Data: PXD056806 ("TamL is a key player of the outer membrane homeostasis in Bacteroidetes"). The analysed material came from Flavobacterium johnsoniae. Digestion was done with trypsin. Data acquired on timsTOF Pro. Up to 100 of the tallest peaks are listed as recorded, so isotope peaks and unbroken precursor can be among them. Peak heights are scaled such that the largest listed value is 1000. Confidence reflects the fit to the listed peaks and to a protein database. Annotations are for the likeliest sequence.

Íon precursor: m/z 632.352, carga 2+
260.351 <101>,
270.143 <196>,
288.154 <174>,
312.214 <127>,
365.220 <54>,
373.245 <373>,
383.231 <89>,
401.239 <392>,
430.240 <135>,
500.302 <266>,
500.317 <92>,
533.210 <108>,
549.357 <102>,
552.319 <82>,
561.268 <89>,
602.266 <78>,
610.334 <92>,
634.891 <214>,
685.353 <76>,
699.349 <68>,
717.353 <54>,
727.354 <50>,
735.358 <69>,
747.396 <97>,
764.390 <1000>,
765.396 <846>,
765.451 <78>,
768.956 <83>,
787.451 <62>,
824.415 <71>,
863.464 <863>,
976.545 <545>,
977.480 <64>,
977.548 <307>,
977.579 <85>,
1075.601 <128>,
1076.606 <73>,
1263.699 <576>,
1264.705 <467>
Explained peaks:
  270.14 b3-18
  288.15 b3
  373.25 a4
  383.23 b4-18
  401.24 b4
  500.30 b5
  552.32 y4
  764.39 y6
  765.40 y6 13C
  863.46 y7
  976.55 y8
  977.55 y8 13C
  1075.60 y9
  1076.61 y9 13C
  1263.70 precursor
  1264.71 precursor 13C
ID: TSVIVPDNYKK
Est. probability: 0.99
Modified residues: none | Theoretical neutral mass: 1262.6871 Da | Share of listed intensity explained: 76% | Cleavages seen: 5 of 10 | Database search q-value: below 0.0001 | Source protein: S-formylglutathione hydrolase FrmB (SAMN05444388_102370, A0A1M5J3D3) | Protein's organism: Flavobacterium johnsoniae | Measured neutral mass: 1262.689 Da | Residues the ladder does not order: T1-S2, P6-D7, N8-K11